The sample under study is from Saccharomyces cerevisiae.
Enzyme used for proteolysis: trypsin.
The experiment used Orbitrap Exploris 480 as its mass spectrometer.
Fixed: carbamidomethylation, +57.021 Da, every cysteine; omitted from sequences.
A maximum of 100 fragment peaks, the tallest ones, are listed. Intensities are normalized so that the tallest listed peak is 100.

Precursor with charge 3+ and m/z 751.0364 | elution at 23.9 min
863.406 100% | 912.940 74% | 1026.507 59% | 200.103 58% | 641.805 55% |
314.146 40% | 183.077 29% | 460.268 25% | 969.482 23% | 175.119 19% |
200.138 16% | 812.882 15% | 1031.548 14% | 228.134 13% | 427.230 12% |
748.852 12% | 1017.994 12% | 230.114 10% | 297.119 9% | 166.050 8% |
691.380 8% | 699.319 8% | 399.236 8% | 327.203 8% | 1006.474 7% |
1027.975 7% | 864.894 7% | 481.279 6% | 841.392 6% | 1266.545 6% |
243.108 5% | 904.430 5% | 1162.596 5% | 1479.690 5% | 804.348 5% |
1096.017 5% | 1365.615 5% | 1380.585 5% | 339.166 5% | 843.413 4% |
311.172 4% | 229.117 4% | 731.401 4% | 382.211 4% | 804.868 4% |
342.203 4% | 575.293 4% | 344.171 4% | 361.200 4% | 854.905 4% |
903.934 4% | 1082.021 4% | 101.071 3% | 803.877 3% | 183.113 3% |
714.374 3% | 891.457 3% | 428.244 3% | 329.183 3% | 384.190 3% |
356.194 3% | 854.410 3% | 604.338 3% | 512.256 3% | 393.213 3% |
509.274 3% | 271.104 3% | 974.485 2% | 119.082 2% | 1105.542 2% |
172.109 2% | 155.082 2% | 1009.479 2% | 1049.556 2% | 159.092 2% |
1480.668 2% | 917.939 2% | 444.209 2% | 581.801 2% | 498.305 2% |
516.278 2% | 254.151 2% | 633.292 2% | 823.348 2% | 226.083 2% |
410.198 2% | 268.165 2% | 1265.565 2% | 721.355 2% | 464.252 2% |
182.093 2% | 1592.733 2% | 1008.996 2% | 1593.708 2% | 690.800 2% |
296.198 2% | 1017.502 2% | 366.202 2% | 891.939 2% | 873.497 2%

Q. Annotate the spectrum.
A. 175.119 is y1 +R; 361.200 is y2 +W; 460.268 is y3 +V; 575.293 is y4 +D; 731.401 is y5 +R; 366.202 is y5 2+; 512.256 is y7 2+ +YE; 641.805 is y9 2+ +CV; 699.319 is y10 2+ +D; 748.852 is y11 2+ +V; 812.882 is y12 2+ +Q; 863.406 is y13 2+ +T; 912.940 is y14 2+ +V; 1026.507 is y16 2+ +NL; 200.103 is b2 +AQ; 314.146 is b3 +N; 427.230 is b4 +L; 344.171 is y2-NH3; 714.374 is y5-NH3; 843.413 is y6-NH3; 1006.474 is y7-NH3; 1105.542 is y8-NH3; 1265.565 is y9-NH3; 633.292 is y9-NH3 2+; 690.800 is y10-NH3 2+; 803.877 is y12-H2O 2+; 903.934 is y14-H2O 2+; 904.430 is y14-NH3 2+; 1017.502 is y16-H2O 2+; 1017.994 is y16-NH3 2+; 1082.021 is y17-NH3 2+; 182.093 is b2-H2O; 183.077 is b2-NH3; 297.119 is b3-NH3; 509.274 is b5-NH3; 172.109 is a2; 399.236 is a4; 200.138 is NL-CO internal; 228.134 is NL internal; 230.114 is TQ internal; 243.108 is QN internal; 311.172 is VTQ-H2O internal; 327.203 is NLV internal; 329.183 is VTQ internal; 356.194 is QNL internal; 444.209 is TQVD internal; 101.071 is imm Q; 159.092 is imm W

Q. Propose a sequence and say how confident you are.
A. AQNLVTQVDCVYERDVWR
Match probability: 99%